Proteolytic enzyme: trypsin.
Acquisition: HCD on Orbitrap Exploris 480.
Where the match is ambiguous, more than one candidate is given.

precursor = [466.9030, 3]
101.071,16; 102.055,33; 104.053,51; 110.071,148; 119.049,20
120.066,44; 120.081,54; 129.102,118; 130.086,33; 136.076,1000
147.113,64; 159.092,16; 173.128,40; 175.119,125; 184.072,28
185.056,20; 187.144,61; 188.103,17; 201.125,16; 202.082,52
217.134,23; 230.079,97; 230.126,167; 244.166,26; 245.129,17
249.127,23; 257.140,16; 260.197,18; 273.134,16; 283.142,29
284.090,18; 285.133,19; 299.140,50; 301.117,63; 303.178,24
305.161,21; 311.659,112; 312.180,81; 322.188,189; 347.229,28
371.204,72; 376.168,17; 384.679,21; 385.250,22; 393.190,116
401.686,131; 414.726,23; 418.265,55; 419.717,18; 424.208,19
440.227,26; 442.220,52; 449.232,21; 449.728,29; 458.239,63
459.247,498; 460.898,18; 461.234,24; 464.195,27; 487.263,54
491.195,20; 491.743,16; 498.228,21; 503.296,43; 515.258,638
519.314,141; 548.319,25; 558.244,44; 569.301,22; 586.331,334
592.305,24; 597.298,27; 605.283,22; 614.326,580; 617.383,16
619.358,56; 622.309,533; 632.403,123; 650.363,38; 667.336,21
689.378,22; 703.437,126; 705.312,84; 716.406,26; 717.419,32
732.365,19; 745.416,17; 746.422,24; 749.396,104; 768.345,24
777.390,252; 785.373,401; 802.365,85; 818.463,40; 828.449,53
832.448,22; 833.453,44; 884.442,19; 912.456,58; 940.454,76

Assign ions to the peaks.
175.119 -> y1, 322.188 -> y2, 459.247 -> y3, 230.126 -> y3++, 622.309 -> y4, 311.659 -> y4++, 785.373 -> y5, 393.190 -> y5++, 884.442 -> y6, 371.204 -> b3, 458.239 -> b4, 515.258 -> b5, 614.326 -> b6, 777.390 -> b7, 940.454 -> b8, 305.161 -> y2-NH3, 442.220 -> y3-NH3, 605.283 -> y4-NH3, 768.345 -> y5-NH3, 384.679 -> y5-NH3++, 120.081 -> b2-NH3++, 440.227 -> b4-H2O, 498.228 -> b5-NH3, 249.127 -> b5-H2O++, 597.298 -> b6-NH3, 487.263 -> a5, 586.331 -> a6, 749.396 -> a7, 912.456 -> a8, 460.898 -> parent-H2O+++, 257.140 -> HF-CO internal, 285.133 -> HF internal, 464.195 -> YYH internal, 110.071 -> immonium H, 136.076 -> immonium Y, 461.234 -> parent-H2O+++ iso1

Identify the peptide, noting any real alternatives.
RVDSGVYYHFR
Assignment confidence: confident, 99%

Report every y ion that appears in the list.
y1, y2, y3, y4, y5 and y6.

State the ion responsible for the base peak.
The signal at m/z 136.076 corresponds to immonium Y, namely the immonium ion of tyrosine.